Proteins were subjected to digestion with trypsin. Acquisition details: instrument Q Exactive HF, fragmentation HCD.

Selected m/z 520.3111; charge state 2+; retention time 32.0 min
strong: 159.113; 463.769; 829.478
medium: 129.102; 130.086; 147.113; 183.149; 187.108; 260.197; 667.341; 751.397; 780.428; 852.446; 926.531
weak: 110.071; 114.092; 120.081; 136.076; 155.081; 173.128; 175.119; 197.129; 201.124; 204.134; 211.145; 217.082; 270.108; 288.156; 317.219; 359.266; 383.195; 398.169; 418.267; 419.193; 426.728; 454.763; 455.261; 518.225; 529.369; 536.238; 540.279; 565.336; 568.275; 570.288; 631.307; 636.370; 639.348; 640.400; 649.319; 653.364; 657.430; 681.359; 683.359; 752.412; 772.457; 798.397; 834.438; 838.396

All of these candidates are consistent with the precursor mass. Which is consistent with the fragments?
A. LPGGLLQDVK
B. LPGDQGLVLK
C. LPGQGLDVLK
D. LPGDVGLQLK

B. b and y ions that find a matching peak: 6 for A, 14 for B, 10 for C and 10 for D.

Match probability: 99%
Peak identities:
- 129.102: y1-H2O
- 130.086: y1-NH3
- 147.113: y1
- 155.081: internal PG
- 183.149: a2
- 211.145: b2
- 260.197: y2
- 270.108: internal PGD
- 359.266: y3
- 383.195: b4
- 398.169: internal PGDQ
- 454.763: y9-H2O++
- 455.261: y9-NH3++
- 463.769: y9++
- 529.369: y5
- 540.279: a6
- 568.275: b6
- 640.400: y6-NH3
- 653.364: a7
- 657.430: y6
- 681.359: b7
- 772.457: y7
- 780.428: b8
- 829.478: y8
- 926.531: y9